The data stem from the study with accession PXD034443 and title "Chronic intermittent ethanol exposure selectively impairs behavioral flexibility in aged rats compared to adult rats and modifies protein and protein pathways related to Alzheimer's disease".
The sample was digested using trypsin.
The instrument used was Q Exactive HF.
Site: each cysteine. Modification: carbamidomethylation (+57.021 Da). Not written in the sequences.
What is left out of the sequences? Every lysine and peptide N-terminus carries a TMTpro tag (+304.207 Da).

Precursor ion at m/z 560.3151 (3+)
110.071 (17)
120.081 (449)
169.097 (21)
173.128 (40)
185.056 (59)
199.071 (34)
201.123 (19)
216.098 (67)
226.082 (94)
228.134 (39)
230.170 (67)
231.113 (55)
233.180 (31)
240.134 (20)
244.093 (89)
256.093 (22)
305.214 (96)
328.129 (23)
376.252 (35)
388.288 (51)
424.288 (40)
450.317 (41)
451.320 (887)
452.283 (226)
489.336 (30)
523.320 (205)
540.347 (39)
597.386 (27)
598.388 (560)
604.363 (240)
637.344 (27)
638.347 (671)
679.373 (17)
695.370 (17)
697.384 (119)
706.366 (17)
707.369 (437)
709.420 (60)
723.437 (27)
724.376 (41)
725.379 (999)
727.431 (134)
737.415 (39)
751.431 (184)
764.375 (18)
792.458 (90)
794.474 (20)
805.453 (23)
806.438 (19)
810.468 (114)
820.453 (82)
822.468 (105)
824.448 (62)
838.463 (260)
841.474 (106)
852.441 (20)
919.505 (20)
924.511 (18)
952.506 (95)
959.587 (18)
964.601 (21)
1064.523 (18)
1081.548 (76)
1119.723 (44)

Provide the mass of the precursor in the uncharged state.
1677.923 Da, which is the difference m/z − 1.00728 multiplied by 3.

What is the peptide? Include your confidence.
FADSLNEFK [almost certain, 99%]

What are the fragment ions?
451.320 [y1 +K], 598.388 [y2 +F], 727.431 [y3 +E], 841.474 [y4 +N], 452.283 [b1 +F], 523.320 [b2 +A], 638.347 [b3 +D], 725.379 [b4 +S], 838.463 [b5 +L], 952.506 [b6 +N], 1081.548 [b7 +E], 709.420 [y3-H2O], 824.448 [y4-NH3], 707.369 [b4-H2O], 820.453 [b5-H2O], 1064.523 [b7-NH3], 424.288 [a1], 697.384 [a4], 810.468 [a5], 924.511 [a6], 173.128 [int SL-CO], 201.123 [int SL], 216.098 [int NE-CO], 226.082 [int NE-H2O], 228.134 [int LN], 244.093 [int NE], 120.081 [Imm-F], 305.214 [intact tag]